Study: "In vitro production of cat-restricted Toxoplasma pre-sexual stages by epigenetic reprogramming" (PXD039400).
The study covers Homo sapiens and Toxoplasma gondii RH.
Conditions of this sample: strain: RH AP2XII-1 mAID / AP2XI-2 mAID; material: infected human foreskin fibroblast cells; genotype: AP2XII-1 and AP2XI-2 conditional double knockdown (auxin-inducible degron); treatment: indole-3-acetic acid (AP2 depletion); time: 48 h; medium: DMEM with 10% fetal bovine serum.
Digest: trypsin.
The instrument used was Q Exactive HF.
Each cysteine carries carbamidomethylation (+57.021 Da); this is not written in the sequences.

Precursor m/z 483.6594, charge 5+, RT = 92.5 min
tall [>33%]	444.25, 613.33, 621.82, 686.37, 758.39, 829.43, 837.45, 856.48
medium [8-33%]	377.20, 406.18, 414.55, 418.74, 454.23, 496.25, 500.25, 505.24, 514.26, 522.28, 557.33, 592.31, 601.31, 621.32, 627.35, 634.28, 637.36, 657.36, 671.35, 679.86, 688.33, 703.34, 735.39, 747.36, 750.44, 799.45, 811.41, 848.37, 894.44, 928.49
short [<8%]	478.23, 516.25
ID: QLLLDRDPHGNVQVAMIHTEK
Assignment confidence: 90%
PTMs: none
Chemical formula: C104H172N32O32S
Calculated mass: 2413.2536 Da
Precursor mass error: +2.9 ppm
Protein: Pyrophosphate--fructose 6-phosphate 1-phosphotransferase (BN1205_067980, B9Q857)
Measured neutral mass: 2413.261 Da
Order not fixed by the main ion series: Q1-V12, T19-K21
Marked peaks: b7-NH3 = 837.45, y7 = 829.43, b11-NH3^2 = 621.82, y6 = 758.39, b7-H2O^2 = 418.74, y4 = 514.26, y5 = 627.35, b12^2 = 679.86, y8 = 928.49, b12-NH3^2 = 671.35, internal-LDRD = 500.25, b13-NH3^2 = 735.39, b11-H2O^2 = 621.32, internal-PHGN = 406.18, y4-H2O = 496.25, y7-H2O = 811.41, y3 = 377.20